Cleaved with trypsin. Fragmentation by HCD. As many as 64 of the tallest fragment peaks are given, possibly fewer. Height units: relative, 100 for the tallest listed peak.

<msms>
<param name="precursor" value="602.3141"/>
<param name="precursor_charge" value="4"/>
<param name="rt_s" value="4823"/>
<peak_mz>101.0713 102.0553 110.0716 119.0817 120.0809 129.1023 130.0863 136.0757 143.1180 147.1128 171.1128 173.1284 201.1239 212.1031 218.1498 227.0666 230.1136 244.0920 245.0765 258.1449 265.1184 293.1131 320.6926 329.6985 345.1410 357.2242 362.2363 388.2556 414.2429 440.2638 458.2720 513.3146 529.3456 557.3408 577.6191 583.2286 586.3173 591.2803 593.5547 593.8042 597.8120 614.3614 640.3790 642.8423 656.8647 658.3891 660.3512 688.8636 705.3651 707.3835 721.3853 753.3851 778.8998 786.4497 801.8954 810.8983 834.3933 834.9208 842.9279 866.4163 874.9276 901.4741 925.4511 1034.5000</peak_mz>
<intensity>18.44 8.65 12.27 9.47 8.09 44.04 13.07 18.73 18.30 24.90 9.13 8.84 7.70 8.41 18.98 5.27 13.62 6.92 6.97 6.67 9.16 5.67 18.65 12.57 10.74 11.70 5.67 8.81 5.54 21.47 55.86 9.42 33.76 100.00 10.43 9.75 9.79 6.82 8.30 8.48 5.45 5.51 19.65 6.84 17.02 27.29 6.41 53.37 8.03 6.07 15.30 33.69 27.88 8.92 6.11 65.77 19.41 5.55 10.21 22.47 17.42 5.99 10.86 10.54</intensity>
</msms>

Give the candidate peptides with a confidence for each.
RSITVTQDEGIRPSTTM[Oxidation]EGLAK
How sure: very strong
Close rivals: none close

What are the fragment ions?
{"immonium Q": 101.0713, "immonium E": 102.0553, "y1-H2O": 129.1023, "y1-NH3": 130.0863, "internal-GI-CO": 143.1180, "y1": 147.1128, "internal-GI": 171.1128, "y2-NH3": 201.1239, "internal-TQ-H2O": 212.1031, "y2": 218.1498, "internal-DE-H2O": 227.0666, "internal-TQ": 230.1136, "internal-QD": 244.0920, "internal-DE": 245.0765, "b6-H2O++": 320.6926, "b6++": 329.6985, "internal-TQD": 345.1410, "b3": 357.2242, "y4": 388.2556, "b4-H2O": 440.2638, "b4": 458.2720, "a5": 529.3456, "b5": 557.3408, "precursor-CH4SO++++": 586.3173, "precursor-H2O++++": 597.8120, "b6-H2O": 640.3790, "y13-CH4SO++": 656.8647, "b6": 658.3891, "y12++": 660.3512, "y13++": 688.8636, "y14-CH4SO++": 721.3853, "y14++": 753.3851, "y15-CH4SO++": 778.8998, "b7": 786.4497, "y15-H2O++": 801.8954, "y15++": 810.8983, "y16-CH4SO++": 842.9279, "y16++": 874.9276, "b8": 901.4741, "y17++": 925.4511}

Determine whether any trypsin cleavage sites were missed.
Missed after R1; count 1.

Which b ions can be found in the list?
b3, b4, b5, b6, b7 and b8.

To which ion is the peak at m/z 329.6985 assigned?
The ion b6++ accounts for m/z 329.6985: the first 6 residues (RSITVT), charge 2+.